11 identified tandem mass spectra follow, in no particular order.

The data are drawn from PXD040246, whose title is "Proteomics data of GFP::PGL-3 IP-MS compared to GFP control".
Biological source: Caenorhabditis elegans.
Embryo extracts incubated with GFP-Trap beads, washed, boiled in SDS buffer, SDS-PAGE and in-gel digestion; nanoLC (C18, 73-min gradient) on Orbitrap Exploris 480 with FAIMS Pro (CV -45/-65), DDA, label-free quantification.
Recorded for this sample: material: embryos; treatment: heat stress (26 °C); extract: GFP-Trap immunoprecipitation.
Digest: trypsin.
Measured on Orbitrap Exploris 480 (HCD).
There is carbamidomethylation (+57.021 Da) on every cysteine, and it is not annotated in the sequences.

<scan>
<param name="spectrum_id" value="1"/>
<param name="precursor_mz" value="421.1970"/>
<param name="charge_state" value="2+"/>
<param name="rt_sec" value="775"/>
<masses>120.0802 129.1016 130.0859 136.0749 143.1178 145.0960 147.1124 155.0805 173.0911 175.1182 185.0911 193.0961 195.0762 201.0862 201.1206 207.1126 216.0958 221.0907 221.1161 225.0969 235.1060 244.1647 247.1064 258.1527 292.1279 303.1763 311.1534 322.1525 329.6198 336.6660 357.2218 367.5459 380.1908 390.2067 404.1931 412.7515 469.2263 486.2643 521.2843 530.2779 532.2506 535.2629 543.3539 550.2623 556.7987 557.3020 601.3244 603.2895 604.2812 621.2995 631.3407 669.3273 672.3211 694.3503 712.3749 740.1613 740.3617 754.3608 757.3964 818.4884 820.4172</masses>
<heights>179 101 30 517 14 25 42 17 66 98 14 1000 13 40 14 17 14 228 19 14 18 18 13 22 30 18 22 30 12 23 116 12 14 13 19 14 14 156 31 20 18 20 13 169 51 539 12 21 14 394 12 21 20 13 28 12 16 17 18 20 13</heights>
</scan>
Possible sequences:
1) GYAEVM(ox)R - 90%
Peak annotations: y1 at 175.1182, y2 at 322.1525, y4 at 550.2623, y5 at 621.2995, y5++ at 311.1534, b2 at 221.0907, b3 at 292.1279, y2-CH4SO at 258.1527, y3-CH4SO at 357.2218, y3-NH3 at 404.1931, y4-CH4SO at 486.2643, y4-H2O at 532.2506, y5-CH4SO at 557.3020, y5-H2O at 603.2895, a2 at 193.0961, internal AE-CO at 173.0911, internal AE at 201.0862, internal YA-CO at 207.1126, internal YA at 235.1060, immonium Y at 136.0749

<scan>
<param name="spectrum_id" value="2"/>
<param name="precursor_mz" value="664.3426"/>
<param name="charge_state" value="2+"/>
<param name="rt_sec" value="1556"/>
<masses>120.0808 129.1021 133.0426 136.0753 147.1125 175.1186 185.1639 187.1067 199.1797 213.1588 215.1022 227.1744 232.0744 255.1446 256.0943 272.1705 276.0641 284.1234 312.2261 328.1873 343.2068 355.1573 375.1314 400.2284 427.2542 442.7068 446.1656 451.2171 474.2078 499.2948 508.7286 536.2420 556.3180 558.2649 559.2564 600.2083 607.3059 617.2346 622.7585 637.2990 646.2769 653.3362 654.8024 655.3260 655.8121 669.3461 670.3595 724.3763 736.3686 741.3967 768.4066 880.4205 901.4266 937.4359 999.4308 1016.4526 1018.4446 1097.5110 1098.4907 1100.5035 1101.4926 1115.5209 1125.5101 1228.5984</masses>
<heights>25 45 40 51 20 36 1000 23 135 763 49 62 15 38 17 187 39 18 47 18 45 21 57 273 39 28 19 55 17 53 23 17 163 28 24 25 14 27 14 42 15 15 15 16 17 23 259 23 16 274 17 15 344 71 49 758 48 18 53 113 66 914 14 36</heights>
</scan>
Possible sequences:
1) VIVDCANGVGAPR - 99%
Peak annotations: y1 at 175.1186, y2 at 272.1705, y3 at 343.2068, y4 at 400.2284, y5 at 499.2948, y6 at 556.3180, y7 at 670.3595, y8 at 741.3967, y9 at 901.4266, y9++ at 451.2171, y10 at 1016.4526, y10++ at 508.7286, y11 at 1115.5209, y11++ at 558.2649, y12 at 1228.5984, b2 at 213.1588, b3 at 312.2261, b4 at 427.2542, y2-NH3 at 255.1446, y7-NH3 at 653.3362, y8-NH3 at 724.3763, y9-NH3++ at 442.7068, y10-NH3 at 999.4308, y11-H2O at 1097.5110, y11-NH3 at 1098.4907, a2 at 185.1639, internal VD-CO at 187.1067, internal VD at 215.1022, internal CA at 232.0744, internal DC at 276.0641, internal IVD at 328.1873, internal VDC at 375.1314, internal VDCA at 446.1656, immonium C(cam) at 133.0426

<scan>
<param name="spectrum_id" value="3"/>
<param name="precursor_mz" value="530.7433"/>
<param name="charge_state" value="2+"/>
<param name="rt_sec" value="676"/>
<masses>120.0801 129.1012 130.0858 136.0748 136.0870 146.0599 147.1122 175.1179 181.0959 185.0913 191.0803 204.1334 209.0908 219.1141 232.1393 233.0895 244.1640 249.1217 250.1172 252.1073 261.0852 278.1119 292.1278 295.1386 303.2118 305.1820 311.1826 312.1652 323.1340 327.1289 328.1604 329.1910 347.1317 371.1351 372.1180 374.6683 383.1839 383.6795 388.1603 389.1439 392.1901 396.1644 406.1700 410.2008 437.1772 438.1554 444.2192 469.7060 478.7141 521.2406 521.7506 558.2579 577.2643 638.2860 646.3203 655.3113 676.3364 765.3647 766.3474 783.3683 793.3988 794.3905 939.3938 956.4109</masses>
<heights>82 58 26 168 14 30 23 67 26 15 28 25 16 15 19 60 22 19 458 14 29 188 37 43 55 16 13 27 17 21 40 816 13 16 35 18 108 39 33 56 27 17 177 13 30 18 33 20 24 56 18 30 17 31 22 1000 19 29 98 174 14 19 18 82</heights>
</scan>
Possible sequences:
1) NYQPNDPGR - 99%
Peak annotations: y1 at 175.1179, y2 at 232.1393, y3 at 329.1910, y4 at 444.2192, y5 at 558.2579, y6 at 655.3113, y6++ at 328.1604, y7 at 783.3683, y7++ at 392.1901, b2 at 278.1119, b3 at 406.1700, y3-H2O at 311.1826, y3-NH3 at 312.1652, y6-NH3 at 638.2860, y7-H2O at 765.3647, y7-NH3 at 766.3474, y7-H2O++ at 383.1839, y7-NH3++ at 383.6795, b2-NH3 at 261.0852, b3-H2O at 388.1603, b3-NH3 at 389.1439, a2 at 250.1172, internal YQ at 292.1278, internal PND at 327.1289, immonium Y at 136.0748

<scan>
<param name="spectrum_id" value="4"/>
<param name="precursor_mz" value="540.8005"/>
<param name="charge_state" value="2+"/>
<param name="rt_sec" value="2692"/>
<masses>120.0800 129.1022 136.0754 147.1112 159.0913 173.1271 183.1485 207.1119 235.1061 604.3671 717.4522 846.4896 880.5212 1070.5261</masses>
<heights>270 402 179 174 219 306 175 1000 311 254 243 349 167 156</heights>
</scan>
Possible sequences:
1) SFELSIASVK - 90%
Peak annotations: y1 at 147.1112, y6 at 604.3671, y7 at 717.4522, y8 at 846.4896, b2 at 235.1061, y1-H2O at 129.1022, a2 at 207.1119, immonium F at 120.0800

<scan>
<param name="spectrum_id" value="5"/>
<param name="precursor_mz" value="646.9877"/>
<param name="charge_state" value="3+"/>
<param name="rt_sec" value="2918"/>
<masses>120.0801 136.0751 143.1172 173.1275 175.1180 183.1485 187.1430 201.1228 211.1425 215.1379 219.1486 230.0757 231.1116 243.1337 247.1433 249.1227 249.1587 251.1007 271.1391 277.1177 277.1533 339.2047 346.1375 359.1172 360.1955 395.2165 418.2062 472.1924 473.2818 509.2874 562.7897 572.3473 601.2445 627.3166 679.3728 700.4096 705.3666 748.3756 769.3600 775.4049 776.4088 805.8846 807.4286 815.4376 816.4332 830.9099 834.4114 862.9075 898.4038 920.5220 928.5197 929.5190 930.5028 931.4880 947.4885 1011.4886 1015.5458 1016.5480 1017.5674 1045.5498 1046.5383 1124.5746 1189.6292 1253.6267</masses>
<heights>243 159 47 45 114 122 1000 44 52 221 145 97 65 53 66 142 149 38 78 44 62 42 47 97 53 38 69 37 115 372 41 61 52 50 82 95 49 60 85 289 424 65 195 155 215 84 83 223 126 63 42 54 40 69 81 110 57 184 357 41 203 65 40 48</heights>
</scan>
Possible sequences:
1) TLNDELELIEGM(ox)KFDR - 99%
Peak annotations: y1 at 175.1180, y6 at 769.3600, y7 at 898.4038, y8 at 1011.4886, y9 at 1124.5746, y9++ at 562.7897, y10 at 1253.6267, y10++ at 627.3166, y12++ at 748.3756, y13++ at 805.8846, y14++ at 862.9075, b2 at 215.1379, y6-CH4SO at 705.3666, y7-CH4SO at 834.4114, y8-CH4SO at 947.4885, y14-CH4SO++ at 830.9099, a2 at 187.1430, internal NDE at 359.1172, immonium F at 120.0801

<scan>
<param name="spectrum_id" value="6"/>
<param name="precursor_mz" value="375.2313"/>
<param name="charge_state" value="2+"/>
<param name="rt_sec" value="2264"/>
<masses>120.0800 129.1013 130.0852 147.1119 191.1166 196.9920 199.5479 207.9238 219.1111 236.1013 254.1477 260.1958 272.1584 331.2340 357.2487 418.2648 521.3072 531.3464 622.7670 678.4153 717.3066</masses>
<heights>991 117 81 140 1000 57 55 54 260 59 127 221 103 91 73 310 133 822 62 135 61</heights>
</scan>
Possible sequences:
1) AFLSALK - 99%
Peak annotations: y1 at 147.1119, y2 at 260.1958, y3 at 331.2340, y4 at 418.2648, y5 at 531.3464, y6 at 678.4153, b2 at 219.1111, y1-H2O at 129.1013, y1-NH3 at 130.0852, a2 at 191.1166, internal LSA-H2O at 254.1477, internal LSA at 272.1584, immonium F at 120.0800

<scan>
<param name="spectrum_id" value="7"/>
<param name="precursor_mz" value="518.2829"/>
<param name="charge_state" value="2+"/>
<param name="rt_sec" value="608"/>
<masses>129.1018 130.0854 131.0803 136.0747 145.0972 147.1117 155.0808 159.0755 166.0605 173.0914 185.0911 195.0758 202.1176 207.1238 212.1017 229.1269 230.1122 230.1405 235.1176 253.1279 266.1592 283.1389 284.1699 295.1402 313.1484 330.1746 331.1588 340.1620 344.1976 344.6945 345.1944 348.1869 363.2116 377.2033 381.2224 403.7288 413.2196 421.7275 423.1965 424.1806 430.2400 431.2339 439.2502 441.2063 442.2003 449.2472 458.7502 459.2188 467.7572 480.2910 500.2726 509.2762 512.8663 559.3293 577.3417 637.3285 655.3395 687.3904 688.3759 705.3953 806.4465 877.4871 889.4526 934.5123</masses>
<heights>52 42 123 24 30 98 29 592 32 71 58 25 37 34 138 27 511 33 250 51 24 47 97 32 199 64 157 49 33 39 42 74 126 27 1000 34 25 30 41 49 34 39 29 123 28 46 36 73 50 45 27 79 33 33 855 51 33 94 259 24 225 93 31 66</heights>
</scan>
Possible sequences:
1) TGATQPVPHK - 99%
Peak annotations: y1 at 147.1117, y2 at 284.1699, y3 at 381.2224, y4 at 480.2910, y5 at 577.3417, y6 at 705.3953, y7 at 806.4465, y7++ at 403.7288, y8 at 877.4871, y8++ at 439.2502, y9 at 934.5123, y9++ at 467.7572, b2 at 159.0755, b3 at 230.1122, b4 at 331.1588, b5 at 459.2188, b7 at 655.3395, b9 at 889.4526, y1-H2O at 129.1018, y1-NH3 at 130.0854, y2-H2O at 266.1592, y3-H2O at 363.2116, y6-NH3 at 688.3759, y6-NH3++ at 344.6945, y8-H2O++ at 430.2400, y9-H2O++ at 458.7502, b3-H2O at 212.1017, b4-H2O at 313.1484, b5-H2O at 441.2063, b7-H2O at 637.3285, a2 at 131.0803, a3 at 202.1176, precursor-H2O++ at 509.2762, internal AT-CO at 145.0972, internal AT-H2O at 155.0808, internal AT at 173.0914, internal PH-CO at 207.1238, internal PH at 235.1176

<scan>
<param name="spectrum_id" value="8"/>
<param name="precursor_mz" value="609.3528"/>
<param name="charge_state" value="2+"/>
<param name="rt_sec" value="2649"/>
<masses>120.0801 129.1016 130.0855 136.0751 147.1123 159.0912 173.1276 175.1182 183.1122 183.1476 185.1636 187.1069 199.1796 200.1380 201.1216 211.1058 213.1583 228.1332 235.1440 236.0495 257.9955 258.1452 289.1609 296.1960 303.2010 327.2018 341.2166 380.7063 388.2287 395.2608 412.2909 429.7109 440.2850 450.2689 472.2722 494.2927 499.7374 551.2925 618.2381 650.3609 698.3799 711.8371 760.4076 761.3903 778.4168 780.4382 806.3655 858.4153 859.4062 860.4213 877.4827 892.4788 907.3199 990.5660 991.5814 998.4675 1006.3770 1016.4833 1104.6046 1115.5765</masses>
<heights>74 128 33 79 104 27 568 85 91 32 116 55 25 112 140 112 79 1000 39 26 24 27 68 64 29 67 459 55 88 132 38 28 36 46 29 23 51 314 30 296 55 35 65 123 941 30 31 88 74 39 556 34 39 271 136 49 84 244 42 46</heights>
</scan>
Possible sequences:
1) LNLVQVYVNR - 99%
Peak annotations: y1 at 175.1182, y2 at 289.1609, y3 at 388.2287, y4 at 551.2925, y5 at 650.3609, y6 at 778.4168, y7 at 877.4827, y8 at 990.5660, y9 at 1104.6046, b2 at 228.1332, b3 at 341.2166, b4 at 440.2850, y6-NH3 at 761.3903, b2-NH3 at 211.1058, a2 at 200.1380, a4 at 412.2909, internal LV-CO at 185.1636, internal LV at 213.1583, internal NLV at 327.2018, immonium Y at 136.0751

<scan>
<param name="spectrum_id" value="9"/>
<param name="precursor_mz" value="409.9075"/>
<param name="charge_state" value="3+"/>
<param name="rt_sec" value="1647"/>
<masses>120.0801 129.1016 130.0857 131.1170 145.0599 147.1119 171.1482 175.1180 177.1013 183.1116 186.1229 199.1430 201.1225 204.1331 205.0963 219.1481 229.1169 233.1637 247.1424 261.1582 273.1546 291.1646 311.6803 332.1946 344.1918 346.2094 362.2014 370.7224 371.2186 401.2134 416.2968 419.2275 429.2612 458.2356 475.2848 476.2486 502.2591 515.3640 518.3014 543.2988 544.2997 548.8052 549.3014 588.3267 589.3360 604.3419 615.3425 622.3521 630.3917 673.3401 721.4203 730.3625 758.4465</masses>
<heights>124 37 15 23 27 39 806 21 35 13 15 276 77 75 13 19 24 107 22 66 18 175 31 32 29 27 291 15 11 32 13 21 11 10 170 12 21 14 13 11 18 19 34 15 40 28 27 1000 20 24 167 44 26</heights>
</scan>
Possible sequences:
1) LQEVQDVLKR - 90%
Peak annotations: y1 at 175.1180, y3 at 416.2968, y4 at 515.3640, y5 at 630.3917, y6 at 758.4465, y7++ at 429.2612, y6-H2O++ at 370.7224, y6-NH3++ at 371.2186, y9-H2O++ at 548.8052, y9-NH3++ at 549.3014

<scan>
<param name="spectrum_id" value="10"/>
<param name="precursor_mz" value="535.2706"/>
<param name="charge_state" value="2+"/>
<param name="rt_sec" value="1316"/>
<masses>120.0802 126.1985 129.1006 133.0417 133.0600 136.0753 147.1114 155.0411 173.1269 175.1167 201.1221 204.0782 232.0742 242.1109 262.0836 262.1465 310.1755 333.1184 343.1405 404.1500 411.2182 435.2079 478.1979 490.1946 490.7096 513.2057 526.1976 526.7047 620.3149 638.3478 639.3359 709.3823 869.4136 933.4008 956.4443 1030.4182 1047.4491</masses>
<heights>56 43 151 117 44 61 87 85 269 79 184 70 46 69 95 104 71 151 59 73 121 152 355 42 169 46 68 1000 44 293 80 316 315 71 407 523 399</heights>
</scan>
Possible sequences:
1) ISCAGGITYK - 99%
Peak annotations: y1 at 147.1114, y2 at 310.1755, y3 at 411.2182, y6 at 638.3478, y7 at 709.3823, y8 at 869.4136, y8++ at 435.2079, y9 at 956.4443, b2 at 201.1221, y1-H2O at 129.1006, b3-H2O at 343.1405, a2 at 173.1269, immonium C(cam) at 133.0417, immonium Y at 136.0753

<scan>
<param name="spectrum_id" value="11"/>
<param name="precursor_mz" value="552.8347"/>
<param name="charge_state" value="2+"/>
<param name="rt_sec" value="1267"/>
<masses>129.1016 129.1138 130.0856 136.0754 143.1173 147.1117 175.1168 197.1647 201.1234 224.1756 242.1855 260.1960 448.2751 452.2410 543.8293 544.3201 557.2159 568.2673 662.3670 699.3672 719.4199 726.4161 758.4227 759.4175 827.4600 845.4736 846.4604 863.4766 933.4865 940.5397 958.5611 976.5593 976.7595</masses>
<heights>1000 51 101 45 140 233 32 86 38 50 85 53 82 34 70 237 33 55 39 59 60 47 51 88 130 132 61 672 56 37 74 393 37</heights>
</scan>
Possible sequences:
1) KLGSSAISTIK - 99%
Peak annotations: y1 at 147.1117, y2 at 260.1960, y4 at 448.2751, y7 at 719.4199, y9 at 863.4766, y10 at 976.5593, b2 at 242.1855, b9 at 845.4736, b10 at 958.5611, y1-H2O at 129.1016, y1-NH3 at 130.0856, y9-NH3 at 846.4604, b2-H2O at 224.1756, b8-H2O at 726.4161, b9-H2O at 827.4600, b10-H2O at 940.5397, precursor-H2O++ at 543.8293, precursor-NH3++ at 544.3201, internal IS at 201.1234